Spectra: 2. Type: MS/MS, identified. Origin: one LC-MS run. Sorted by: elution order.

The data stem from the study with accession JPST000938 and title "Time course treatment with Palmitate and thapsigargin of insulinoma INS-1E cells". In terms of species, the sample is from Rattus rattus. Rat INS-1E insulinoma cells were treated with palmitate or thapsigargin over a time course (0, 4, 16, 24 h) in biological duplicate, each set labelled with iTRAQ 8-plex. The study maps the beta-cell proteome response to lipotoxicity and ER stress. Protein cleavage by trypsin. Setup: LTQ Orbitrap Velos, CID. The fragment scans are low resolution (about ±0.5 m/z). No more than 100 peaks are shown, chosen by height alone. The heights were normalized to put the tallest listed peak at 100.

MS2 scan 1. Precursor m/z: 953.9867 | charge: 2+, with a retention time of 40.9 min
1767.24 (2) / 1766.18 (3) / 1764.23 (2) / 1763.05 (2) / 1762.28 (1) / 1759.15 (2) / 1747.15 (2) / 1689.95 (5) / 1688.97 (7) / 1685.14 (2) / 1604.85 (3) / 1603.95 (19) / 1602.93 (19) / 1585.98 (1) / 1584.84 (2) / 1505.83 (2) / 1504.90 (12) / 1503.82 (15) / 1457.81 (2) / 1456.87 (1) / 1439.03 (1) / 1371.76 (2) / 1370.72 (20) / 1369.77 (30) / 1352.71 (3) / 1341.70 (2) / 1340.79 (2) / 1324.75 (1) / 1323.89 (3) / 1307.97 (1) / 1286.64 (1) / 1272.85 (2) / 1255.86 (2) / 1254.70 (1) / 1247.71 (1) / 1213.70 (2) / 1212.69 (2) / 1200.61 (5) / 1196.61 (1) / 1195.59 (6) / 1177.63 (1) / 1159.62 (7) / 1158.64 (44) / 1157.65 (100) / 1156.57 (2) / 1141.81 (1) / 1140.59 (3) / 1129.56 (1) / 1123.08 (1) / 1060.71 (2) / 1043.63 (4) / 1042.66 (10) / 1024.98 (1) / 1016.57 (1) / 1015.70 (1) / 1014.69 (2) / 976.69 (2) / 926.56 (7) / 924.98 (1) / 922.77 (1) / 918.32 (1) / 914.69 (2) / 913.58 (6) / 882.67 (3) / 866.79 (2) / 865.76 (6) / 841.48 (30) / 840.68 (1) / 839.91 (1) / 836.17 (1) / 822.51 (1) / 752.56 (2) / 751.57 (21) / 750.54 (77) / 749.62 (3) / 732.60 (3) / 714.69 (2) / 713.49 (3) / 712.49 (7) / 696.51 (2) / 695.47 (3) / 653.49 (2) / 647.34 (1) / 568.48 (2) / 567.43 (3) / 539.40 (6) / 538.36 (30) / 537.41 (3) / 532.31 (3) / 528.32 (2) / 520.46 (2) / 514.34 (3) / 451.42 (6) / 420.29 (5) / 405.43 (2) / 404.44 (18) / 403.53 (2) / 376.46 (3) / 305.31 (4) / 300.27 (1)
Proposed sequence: (itraq8)-VYQW(diox)EDPDSK(itraq8) 90%
Monoisotopic mass: 1905.9570 Da
Share of listed intensity explained: 67%
Matched peaks: 376.46 -> a1+; 404.44 -> b1+; 405.43 -> b1+ isotope; 451.42 -> y1+; 538.36 -> y2+; 567.43 -> b2+; 568.48 -> b2+ isotope; 653.49 -> y3+; 695.47 -> b3+; 696.51 -> b3+ isotope; 732.60 -> y4-H2O+; 750.54 -> y4+; 751.57 -> y4+ isotope; 913.58 -> b4+; 914.69 -> b4+ isotope; 976.69 -> y6-H2O+; 1014.69 -> a5+; 1042.66 -> b5+; 1043.63 -> b5+ isotope; 1140.59 -> b6-NH3+; 1157.65 -> b6+; 1158.64 -> b6+ isotope; 1195.59 -> y7-NH3+; 1196.61 -> y7-NH3+ isotope; 1212.69 -> y7+; 1213.70 -> y7+ isotope; 1340.79 -> y8+; 1341.70 -> a8+; 1352.71 -> b8-NH3+; 1369.77 -> b8+; 1370.72 -> b8+ isotope; 1503.82 -> y9+; 1504.90 -> y9+ isotope

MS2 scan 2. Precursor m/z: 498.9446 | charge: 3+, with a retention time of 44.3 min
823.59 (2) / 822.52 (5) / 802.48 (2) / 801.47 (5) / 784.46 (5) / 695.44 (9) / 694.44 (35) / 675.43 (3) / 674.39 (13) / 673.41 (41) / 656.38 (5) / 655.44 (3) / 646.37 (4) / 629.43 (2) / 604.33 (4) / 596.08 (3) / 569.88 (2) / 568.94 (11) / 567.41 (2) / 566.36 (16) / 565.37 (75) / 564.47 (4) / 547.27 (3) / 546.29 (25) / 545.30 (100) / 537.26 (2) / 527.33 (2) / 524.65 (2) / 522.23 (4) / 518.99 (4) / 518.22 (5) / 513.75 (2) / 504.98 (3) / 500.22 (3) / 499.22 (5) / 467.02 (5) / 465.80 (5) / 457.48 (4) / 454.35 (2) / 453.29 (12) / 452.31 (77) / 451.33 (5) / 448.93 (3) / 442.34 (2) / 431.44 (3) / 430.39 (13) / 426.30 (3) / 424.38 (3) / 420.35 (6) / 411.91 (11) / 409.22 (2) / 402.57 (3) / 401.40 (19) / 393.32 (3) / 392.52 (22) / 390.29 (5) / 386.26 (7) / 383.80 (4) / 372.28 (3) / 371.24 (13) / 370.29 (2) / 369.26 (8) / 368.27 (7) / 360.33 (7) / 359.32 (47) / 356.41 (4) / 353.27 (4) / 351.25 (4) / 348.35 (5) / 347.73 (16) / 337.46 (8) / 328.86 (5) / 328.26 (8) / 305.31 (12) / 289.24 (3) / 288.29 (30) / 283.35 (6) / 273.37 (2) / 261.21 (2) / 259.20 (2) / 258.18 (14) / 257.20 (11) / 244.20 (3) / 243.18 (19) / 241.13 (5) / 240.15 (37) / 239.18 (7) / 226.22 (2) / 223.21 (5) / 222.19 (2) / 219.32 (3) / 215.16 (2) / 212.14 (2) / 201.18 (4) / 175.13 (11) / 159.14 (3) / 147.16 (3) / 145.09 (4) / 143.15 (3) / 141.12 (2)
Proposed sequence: (itraq8)-FLEQQN(deam)AALR 98%
Monoisotopic mass: 1493.8145 Da
Share of listed intensity explained: 62%
Matched peaks: 175.13 -> y1+; 288.29 -> y2+; 337.46 -> y6++; 347.73 -> b3++; 359.32 -> y3+; 360.33 -> y3+ isotope; 401.40 -> y7++; 411.91 -> b4++; 430.39 -> y4+; 431.44 -> y4+ isotope; 452.31 -> b1+; 453.29 -> b1+ isotope; 465.80 -> y8++; 545.30 -> y5+; 546.29 -> y5+ isotope; 565.37 -> b2+; 566.36 -> b2+ isotope; 568.94 -> b7++; 673.41 -> y6+; 674.39 -> y6+ isotope; 694.44 -> b3+; 695.44 -> b3+ isotope; 801.47 -> y7+; 802.48 -> y7+ isotope; 822.52 -> b4+; 823.59 -> b4+ isotope